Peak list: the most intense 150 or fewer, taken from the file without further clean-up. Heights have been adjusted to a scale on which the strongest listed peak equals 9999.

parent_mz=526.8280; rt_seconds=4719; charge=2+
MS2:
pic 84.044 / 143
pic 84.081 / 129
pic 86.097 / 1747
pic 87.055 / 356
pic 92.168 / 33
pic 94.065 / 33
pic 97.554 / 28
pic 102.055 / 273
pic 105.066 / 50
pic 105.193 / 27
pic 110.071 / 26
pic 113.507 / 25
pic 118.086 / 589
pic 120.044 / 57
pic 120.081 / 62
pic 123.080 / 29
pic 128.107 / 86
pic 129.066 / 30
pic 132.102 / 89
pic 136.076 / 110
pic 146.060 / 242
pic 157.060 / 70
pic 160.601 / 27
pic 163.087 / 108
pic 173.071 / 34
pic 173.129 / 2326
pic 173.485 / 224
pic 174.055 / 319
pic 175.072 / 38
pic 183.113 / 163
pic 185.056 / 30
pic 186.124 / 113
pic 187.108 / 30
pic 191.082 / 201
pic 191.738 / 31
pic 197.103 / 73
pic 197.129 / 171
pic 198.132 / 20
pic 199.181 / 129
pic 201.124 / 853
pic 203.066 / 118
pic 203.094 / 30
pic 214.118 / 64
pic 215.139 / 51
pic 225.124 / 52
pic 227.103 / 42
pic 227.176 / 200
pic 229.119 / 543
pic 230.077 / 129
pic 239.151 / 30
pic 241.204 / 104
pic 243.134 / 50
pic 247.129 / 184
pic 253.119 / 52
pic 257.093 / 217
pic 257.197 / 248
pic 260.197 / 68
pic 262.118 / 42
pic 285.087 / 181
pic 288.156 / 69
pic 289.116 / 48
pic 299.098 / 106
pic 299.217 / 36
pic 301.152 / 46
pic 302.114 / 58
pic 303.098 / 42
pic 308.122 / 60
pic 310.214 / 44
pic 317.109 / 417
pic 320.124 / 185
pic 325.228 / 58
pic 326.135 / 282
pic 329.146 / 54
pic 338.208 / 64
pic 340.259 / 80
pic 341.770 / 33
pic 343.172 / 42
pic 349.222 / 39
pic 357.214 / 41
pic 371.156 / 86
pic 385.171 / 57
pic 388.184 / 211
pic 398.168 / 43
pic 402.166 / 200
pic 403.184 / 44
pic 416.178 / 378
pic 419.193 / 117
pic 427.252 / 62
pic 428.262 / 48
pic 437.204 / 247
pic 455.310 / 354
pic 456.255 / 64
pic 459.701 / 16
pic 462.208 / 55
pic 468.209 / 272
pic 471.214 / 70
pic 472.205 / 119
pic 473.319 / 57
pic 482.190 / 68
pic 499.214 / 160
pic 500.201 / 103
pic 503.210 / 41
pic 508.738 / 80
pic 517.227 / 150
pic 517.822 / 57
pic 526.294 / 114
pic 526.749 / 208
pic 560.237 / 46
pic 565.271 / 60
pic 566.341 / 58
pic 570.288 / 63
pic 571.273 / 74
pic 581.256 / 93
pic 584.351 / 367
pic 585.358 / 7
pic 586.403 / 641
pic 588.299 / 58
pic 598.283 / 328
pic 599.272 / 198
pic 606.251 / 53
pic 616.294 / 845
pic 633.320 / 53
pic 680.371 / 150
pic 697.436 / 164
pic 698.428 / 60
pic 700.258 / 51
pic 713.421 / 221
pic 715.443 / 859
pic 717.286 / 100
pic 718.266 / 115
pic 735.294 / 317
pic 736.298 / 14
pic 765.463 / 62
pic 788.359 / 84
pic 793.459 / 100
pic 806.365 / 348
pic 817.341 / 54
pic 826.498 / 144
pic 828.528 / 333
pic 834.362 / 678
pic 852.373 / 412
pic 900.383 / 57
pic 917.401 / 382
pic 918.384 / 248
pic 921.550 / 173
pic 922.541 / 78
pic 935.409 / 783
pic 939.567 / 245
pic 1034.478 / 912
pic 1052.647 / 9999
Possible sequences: {"[Gln->pyro-Glu]-QLLEGRIKL": "highly likely, 90%"}
Elemental formula: C48H85N13O13
Precursor mass error: +2.3 ppm
Bond coverage: 6 of 8
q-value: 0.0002
Species: Homo sapiens
Measured neutral mass: 1051.641 Da
Residues the ladder does not order: Q1-L2, G5-R6
Peak assignments:
  132.10 y1 +L
  260.20 y2 +K
  586.40 y5 +GRI
  715.44 y6 +E
  828.53 y7 +L
  225.12 b2 +[Gln->pyro-Glu]-QL
  338.21 b3 +L
  680.37 b6 +EGR
  793.46 b7 +I
  921.55 b8 +K
  697.44 y6-H2O
  349.22 y6-H2O 2+
  84.04 a1
  197.13 a2
  310.21 a3
  765.46 a7
  517.82 prec-H2O 2+
  1052.65 prec
  84.08 imm. K-NH3
  86.10 imm. L/I
  102.06 imm. E
  198.13 a2 iso1

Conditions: organism=Homo sapiens. Sample conditions: run type: fraction series; strain: SK-N-MC expressing HLA-A*02:01; material: cells; health: Ewing sarcoma; treatment: untreated; extract: HLA class I peptides (bb7.2 immunoprecipitation); fraction: 4. Enzyme: none (no digestion step). The peptides were measured on Orbitrap Fusion.